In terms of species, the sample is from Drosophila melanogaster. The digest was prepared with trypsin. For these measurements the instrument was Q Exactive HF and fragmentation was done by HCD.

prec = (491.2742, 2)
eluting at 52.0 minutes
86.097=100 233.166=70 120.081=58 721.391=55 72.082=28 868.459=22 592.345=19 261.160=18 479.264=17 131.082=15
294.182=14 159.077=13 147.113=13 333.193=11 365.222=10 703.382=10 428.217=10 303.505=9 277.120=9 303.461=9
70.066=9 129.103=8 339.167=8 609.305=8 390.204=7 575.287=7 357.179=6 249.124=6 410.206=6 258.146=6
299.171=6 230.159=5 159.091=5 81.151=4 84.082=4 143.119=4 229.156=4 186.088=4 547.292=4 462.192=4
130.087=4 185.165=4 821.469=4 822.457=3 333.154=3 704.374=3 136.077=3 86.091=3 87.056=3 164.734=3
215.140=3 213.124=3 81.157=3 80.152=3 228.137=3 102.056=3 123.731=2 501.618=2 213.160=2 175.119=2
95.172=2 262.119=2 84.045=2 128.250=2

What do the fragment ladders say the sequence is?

The precursor at m/z 491.2742, charge 2+, has a neutral mass of 980.534 Da.

We read the y series from the C-terminus, starting from water plus a proton (19.018):
y1 147.113: +128.095 = K
y2 294.182: +147.069 = F
y3 365.222: +71.040 = A
y4 479.264: +114.042 = N
y5 592.345: +113.081 = L/I
y6 721.391: +129.046 = E
y7 868.459: +147.068 = F
Delta mass, final y ion to intact peptide (MH+): 113.08 = L/I

The b series goes from the N-terminus, and its starting value is a proton (1.007):
b2 261.160: +260.153 = possibly F + L/I
b3 390.204: +129.044 = E

The matched peptide reads LFEINAFK and has a calculated mass of 980.533 Da. The steps do not tell L from I, so the letters chosen there are not shown by the ladders.

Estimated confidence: 0.99
Matched peaks: 84.045 (immonium E-18), 84.082 (immonium K-17), 86.097 (immonium L/I), 87.056 (immonium N), 102.056 (immonium E), 120.081 (immonium F), 129.103 (y1-18), 130.087 (y1-17), 147.113 (y1), 186.088 (internal-NA), 228.137 (internal-IN), 233.166 (a2), 249.124 (internal-FE-28), 261.160 (b2), 277.120 (internal-FE), 294.182 (y2), 299.171 (internal-INA), 339.167 (internal-EIN-18), 357.179 (internal-EIN), 365.222 (y3), 390.204 (b3), 428.217 (internal-EINA), 479.264 (y4), 592.345 (y5), 703.382 (y6-18), 721.391 (y6), 868.459 (y7)